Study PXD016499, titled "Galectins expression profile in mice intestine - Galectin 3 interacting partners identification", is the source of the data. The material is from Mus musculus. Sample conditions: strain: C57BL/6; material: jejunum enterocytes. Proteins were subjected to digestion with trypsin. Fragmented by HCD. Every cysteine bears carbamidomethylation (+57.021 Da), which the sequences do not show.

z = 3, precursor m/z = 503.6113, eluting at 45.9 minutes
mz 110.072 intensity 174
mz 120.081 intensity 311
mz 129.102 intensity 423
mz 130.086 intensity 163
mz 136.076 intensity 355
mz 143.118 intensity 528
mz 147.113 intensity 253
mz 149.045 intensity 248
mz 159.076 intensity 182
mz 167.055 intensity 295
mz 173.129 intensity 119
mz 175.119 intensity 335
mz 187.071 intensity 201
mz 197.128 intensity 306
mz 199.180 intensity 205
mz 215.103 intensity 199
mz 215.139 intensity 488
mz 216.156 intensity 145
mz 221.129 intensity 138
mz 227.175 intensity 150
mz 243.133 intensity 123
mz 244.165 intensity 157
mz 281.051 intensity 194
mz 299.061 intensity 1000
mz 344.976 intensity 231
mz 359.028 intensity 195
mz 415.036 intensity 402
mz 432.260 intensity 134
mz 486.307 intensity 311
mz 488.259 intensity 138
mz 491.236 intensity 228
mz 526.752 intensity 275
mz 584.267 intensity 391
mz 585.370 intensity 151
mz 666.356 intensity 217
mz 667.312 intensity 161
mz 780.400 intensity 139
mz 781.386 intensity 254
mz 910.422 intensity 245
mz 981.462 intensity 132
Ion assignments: 175.12 y1 +R, 486.31 y4 +ITP, 585.37 y5 +V
Proposed peptides:
- [Delta:H(2)C(2)]-RLQEENQVITPR | 30%